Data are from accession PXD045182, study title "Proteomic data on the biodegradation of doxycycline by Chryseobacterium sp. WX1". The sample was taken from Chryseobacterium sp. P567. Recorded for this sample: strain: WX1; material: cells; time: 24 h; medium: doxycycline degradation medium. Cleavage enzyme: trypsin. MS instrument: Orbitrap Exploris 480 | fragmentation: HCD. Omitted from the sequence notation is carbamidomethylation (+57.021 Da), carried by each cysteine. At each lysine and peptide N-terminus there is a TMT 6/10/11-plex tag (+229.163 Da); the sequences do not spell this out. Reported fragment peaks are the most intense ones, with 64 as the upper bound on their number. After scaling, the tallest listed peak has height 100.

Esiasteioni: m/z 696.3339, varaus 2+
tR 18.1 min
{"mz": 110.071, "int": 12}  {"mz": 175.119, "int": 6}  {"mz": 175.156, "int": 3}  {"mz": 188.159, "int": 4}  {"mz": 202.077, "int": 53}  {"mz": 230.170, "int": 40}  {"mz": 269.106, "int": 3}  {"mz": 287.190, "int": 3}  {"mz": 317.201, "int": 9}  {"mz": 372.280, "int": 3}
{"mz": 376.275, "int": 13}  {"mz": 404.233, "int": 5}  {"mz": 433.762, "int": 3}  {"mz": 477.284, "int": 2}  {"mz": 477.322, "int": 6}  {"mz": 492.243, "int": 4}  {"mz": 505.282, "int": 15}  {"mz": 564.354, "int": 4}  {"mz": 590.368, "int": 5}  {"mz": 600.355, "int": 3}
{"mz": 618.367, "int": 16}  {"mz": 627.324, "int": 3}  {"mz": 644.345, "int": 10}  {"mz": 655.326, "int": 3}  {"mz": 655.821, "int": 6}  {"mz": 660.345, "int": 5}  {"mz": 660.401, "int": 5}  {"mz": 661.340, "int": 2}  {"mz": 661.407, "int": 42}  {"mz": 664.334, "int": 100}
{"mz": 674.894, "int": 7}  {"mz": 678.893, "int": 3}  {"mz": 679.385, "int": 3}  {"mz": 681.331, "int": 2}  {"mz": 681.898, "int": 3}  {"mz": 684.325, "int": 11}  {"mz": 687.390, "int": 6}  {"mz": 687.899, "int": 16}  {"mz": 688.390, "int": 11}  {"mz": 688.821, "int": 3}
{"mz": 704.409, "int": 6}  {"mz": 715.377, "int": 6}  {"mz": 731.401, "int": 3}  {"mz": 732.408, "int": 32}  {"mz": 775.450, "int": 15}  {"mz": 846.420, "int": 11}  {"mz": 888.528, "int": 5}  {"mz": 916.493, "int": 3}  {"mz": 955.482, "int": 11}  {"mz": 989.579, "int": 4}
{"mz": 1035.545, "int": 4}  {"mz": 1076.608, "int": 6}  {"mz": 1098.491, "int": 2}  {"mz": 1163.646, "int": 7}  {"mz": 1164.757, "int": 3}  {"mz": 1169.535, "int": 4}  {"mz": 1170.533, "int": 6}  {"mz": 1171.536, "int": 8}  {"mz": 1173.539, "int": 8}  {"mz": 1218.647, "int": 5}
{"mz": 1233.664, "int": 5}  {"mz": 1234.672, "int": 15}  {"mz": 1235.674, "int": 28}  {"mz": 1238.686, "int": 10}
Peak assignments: y(1) +R at 175.119; b(1) +G at 287.190; b(4) +LED at 644.345; b(5) +A at 715.377; b(6) +M at 846.420; b(7)²⁺ +H at 492.243; y(6)-CH4SO at 684.325; a(2) at 372.280; a(5) at 687.390; prec-CH4SO²⁺ at 664.334; imm. H at 110.071; intact tag at 230.170
Shortlist:
#1 GLEDAMHM(ox)SR: 90%
Modifications: oxidation on M8 | Elemental formula: C53[13C]4H95N16[15N]O19S2 | Error: -0.3 ppm | Cleavages seen: 6 of 9 | Source protein: Phosphohistidine phosphatase (EU348_14085, A0A411DPG1) | Precursor neutral mass: 1390.653 Da | Order not shown by the fragments: L2-D4, M8-S9